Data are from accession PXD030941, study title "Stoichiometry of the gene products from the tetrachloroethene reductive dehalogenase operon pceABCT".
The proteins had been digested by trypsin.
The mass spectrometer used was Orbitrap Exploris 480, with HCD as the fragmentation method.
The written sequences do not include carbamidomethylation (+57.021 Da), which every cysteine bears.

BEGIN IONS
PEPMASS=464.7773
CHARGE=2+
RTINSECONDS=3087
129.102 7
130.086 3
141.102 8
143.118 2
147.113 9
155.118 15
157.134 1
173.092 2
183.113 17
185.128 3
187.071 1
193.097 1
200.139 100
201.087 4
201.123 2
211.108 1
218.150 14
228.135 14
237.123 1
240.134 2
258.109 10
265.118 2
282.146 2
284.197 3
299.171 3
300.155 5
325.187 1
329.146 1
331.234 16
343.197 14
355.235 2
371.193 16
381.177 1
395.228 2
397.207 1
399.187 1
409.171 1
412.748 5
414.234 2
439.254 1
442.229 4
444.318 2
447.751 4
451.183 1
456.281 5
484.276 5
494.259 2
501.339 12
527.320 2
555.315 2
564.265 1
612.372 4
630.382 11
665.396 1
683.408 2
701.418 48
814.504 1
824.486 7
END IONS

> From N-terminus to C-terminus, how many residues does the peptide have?
9 residues.

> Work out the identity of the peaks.
147.113 -> y1 +K, 218.150 -> y2 +A, 331.234 -> y3 +I, 444.318 -> y4 +I, 501.339 -> y5 +G, 630.382 -> y6 +E, 701.418 -> y7 +A, 814.504 -> y8 +I, 228.135 -> b2 +NI, 299.171 -> b3 +A, 129.102 -> y1-H2O, 130.086 -> y1-NH3, 201.123 -> y2-NH3, 612.372 -> y6-H2O, 683.408 -> y7-H2O, 211.108 -> b2-NH3, 282.146 -> b3-NH3, 200.139 -> a2, 157.134 -> internal-IA-CO, 173.092 -> internal-AE-CO, 185.128 -> internal-IA, 187.071 -> internal-EG, 201.087 -> internal-AE, 258.109 -> internal-AEG, 284.197 -> internal-GII, 300.155 -> internal-EGI, 355.235 -> internal-GIIA, 371.193 -> internal-IAEG

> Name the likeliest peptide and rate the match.
NIAEGIIAK - 0.99

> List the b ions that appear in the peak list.
b2 and b3.